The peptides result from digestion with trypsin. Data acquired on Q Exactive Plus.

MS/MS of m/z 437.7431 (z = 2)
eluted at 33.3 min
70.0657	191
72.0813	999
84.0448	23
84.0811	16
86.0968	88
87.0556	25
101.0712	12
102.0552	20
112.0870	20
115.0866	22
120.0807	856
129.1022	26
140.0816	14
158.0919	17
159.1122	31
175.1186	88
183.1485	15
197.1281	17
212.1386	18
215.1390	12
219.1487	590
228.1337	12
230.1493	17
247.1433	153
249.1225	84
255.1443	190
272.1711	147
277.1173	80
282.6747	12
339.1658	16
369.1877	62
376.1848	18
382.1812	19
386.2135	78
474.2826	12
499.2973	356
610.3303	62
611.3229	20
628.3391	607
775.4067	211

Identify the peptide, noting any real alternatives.
VFELNPR [secure]

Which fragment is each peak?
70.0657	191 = imm P
72.0813	999 = imm V
84.0448	23 = imm E-H2O
84.0811	16 = n/a
86.0968	88 = imm L/I
87.0556	25 = imm N
101.0712	12 = n/a
102.0552	20 = imm E
112.0870	20 = imm R-NH3
115.0866	22 = n/a
120.0807	856 = imm F
129.1022	26 = n/a
140.0816	14 = n/a
158.0919	17 = y1-NH3
159.1122	31 = n/a
175.1186	88 = y1
183.1485	15 = n/a
197.1281	17 = n/a
212.1386	18 = n/a
215.1390	12 = n/a
219.1487	590 = a2
228.1337	12 = int LN
230.1493	17 = n/a
247.1433	153 = b2
249.1225	84 = int FE-CO
255.1443	190 = y2-NH3
272.1711	147 = y2
277.1173	80 = int FE
282.6747	12 = n/a
339.1658	16 = n/a
369.1877	62 = y3-NH3
376.1848	18 = b3
382.1812	19 = n/a
386.2135	78 = y3
474.2826	12 = n/a
499.2973	356 = y4
610.3303	62 = y5-H2O
611.3229	20 = n/a
628.3391	607 = y5
775.4067	211 = y6

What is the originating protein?
Heat shock protein 90 (PTTT1_LOCUS36965, A0A8J9SS28), residues 654 to 660.

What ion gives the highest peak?
Ion imm V is the peak at m/z 72.0813: the immonium ion of valine.

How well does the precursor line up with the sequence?
+0.9 ppm, based on a calculated m/z of 437.7427.

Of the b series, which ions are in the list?
b2 and b3.